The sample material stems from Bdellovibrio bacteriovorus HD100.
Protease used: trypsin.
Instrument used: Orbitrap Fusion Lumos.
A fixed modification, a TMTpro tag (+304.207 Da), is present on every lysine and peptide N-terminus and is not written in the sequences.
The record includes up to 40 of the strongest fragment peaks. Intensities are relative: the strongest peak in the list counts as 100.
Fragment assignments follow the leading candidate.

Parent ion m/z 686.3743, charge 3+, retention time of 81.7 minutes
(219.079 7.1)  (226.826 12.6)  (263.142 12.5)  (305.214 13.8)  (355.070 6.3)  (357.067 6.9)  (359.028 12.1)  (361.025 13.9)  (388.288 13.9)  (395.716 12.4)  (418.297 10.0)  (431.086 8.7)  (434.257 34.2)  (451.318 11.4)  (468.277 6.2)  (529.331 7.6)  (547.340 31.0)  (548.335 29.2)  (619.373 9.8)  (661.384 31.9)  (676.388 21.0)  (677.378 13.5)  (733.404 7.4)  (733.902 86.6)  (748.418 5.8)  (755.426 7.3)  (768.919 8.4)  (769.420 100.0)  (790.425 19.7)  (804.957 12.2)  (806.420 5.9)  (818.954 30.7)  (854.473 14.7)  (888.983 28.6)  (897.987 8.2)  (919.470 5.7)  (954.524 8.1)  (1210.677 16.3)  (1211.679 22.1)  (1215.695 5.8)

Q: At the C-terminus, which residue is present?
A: L/I = leucine or isoleucine.

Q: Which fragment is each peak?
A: 769.42 b8^2+; 733.90 b7^2+; 434.26 b1; 661.38 b3; 547.34 b2; 818.95 b9^2+; 548.34 internal-KD; 888.98 b11-18^2+; 676.39 b6^2+; 790.43 b4; 854.47 b10^2+; 305.21 intact tag; 677.38 internal-EKD; 263.14 y2; 619.37 internal-KDA; 897.99 b11^2+; 529.33 b2-18; 219.08 internal-SM; 806.42 internal-EEKD; 748.42 internal-EKDA; 919.47 b5

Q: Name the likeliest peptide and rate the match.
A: ELNEEKDAVASML
ID confidence: 0.99

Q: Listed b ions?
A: b1, b2, b3, b4, b5, b6, b7, b8, b9, b10 and b11.

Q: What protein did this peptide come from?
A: Malate dehydrogenase (mdh, P61973), residues 323 to 335.

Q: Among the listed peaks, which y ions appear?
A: y2.